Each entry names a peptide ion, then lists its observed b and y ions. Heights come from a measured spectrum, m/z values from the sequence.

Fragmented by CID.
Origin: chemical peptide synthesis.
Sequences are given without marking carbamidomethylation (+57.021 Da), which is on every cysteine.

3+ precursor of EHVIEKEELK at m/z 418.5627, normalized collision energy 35
BEGIN PEAKS
> 147.113 : 6 <y1>
> 195.123 : 2 <y3^2+>
> 240.134 : 1 <b4^2+>
> 259.645 : 2 <y4^2+>
> 260.197 : 100 <y2>
> 267.109 : 5 <b2>
> 304.656 : 1 <b5^2+>
> 323.692 : 9 <y5^2+>
> 366.177 : 4 <b3>
> 388.213 : 9 <y6^2+>
> 389.239 : 3 <y3>
> 433.224 : 5 <b7^2+>
> 444.755 : 50 <y7^2+>
> 494.290 : 46 <y8^2+>
> 497.746 : 36 <b8^2+>
> 518.282 : 11 <y4>
> 554.288 : 15 <b9^2+>
> 562.819 : 5 <y9^2+>
> 608.304 : 4 <b5>
> 646.377 : 3 <y5>
> 736.399 : 1 <b6>
> 775.420 : 2 <y6>
> 888.504 : 1 <y7>
> 994.484 : 1 <b8>
END PEAKS

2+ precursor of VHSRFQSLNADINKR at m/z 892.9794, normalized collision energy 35
BEGIN PEAKS
> 303.214 : 1 <y2>
> 324.167 : 1 <b3>
> 417.257 : 2 <y3>
> 421.717 : 1 <b7^2+>
> 472.270 : 1 <y8^2+>
> 478.259 : 1 <b8^2+>
> 480.268 : 3 <b4>
> 515.786 : 1 <y9^2+>
> 530.341 : 62 <y4>
> 535.281 : 1 <b9^2+>
> 570.799 : 1 <b10^2+>
> 579.815 : 1 <y10^2+>
> 627.336 : 3 <b5>
> 628.313 : 5 <b11^2+>
> 645.368 : 3 <y5>
> 653.349 : 1 <y11^2+>
> 684.855 : 1 <b12^2+>
> 716.405 : 3 <y6>
> 731.400 : 2 <y12^2+>
> 741.876 : 1 <b13^2+>
> 755.395 : 3 <b6>
> 774.916 : 6 <y13^2+>
> 805.924 : 2 <b14^2+>
> 830.448 : 5 <y7>
> 842.427 : 1 <b7>
> 843.445 : 3 <y14^2+>
> 943.532 : 3 <y8>
> 955.511 : 3 <b8>
> 1030.564 : 7 <y9>
> 1069.554 : 4 <b9>
> 1140.591 : 5 <b10>
> 1158.623 : 9 <y10>
> 1255.618 : 100 <b11>
> 1305.691 : 9 <y11>
> 1368.702 : 4 <b12>
> 1461.792 : 1 <y12>
> 1482.745 : 4 <b13>
> 1548.824 : 1 <y13>
> 1610.840 : 34 <b14>
> 1685.883 : 1 <y14>
END PEAKS

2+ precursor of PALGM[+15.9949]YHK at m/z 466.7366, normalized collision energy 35
BEGIN PEAKS
> 147.113 : 7 <y1>
> 169.097 : 42 <b2>
> 282.181 : 18 <b3>
> 284.172 : 3 <y2>
> 297.639 : 1 <y4^2+>
> 326.150 : 1 <y5^2+>
> 339.203 : 3 <b4>
> 382.692 : 16 <y6^2+>
> 393.684 : 15 <b7^2+>
> 418.210 : 25 <y7^2+>
> 447.235 : 5 <y3>
> 486.238 : 3 <b5>
> 594.270 : 4 <y4>
> 649.301 : 4 <b6>
> 651.292 : 54 <y5>
> 764.376 : 100 <y6>
> 786.360 : 41 <b7>
> 835.413 : 23 <y7>
END PEAKS

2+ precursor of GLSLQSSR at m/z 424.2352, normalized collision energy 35
BEGIN PEAKS
> 171.113 : 25 <b2>
> 175.119 : 3 <y1>
> 239.124 : 1 <y4^2+>
> 258.145 : 15 <b3>
> 262.151 : 11 <y2>
> 295.666 : 1 <y5^2+>
> 339.182 : 46 <y6^2+>
> 349.183 : 42 <y3>
> 371.229 : 16 <b4>
> 395.725 : 2 <y7^2+>
> 477.242 : 65 <y4>
> 499.287 : 19 <b5>
> 586.320 : 6 <b6>
> 590.326 : 23 <y5>
> 673.352 : 3 <b7>
> 677.358 : 100 <y6>
END PEAKS